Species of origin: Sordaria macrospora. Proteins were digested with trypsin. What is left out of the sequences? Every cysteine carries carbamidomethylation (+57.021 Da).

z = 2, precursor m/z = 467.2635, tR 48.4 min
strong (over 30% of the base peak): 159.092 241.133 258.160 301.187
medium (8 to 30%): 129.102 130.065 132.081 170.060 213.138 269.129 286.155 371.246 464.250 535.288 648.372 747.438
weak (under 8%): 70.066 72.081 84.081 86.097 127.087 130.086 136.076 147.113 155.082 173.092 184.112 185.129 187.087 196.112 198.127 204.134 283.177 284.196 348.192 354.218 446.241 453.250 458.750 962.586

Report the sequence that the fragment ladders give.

Precursor (2+) at m/z 467.2635: neutral mass 932.512 Da.

For the y series, read from the C-terminus and start from water plus a proton (19.018):
y1 147.113: +128.095 = K
y2 204.134: +57.021 = G
y3 301.187: +97.053 = P
y4 464.250: +163.063 = Y
y5 535.288: +71.038 = A
y6 648.372: +113.084 = L/I
y7 747.438: +99.066 = V
Intact peptide (MH+) less the final y ion: 186.08 = W

The spectrum is assigned to WVIAYPGK, calculated mass 932.512 Da. Caveat: nothing in these steps tells L from I.

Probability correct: 99%
Fragment annotation: 70.066 = immonium P; 72.081 = immonium V; 84.081 = immonium K-NH3; 86.097 = immonium L/I; 127.087 = internal PG-CO; 129.102 = y1-H2O; 130.086 = y1-NH3; 136.076 = immonium Y; 147.113 = y1; 155.082 = internal PG; 159.092 = immonium W; 185.129 = internal IA; 204.134 = y2; 258.160 = a2; 283.177 = y3-H2O; 284.196 = internal VIA; 286.155 = b2; 301.187 = y3; 348.192 = internal IAY; 371.246 = a3; 446.241 = y4-H2O; 458.750 = precursor-NH3++; 464.250 = y4; 535.288 = y5; 648.372 = y6; 747.438 = y7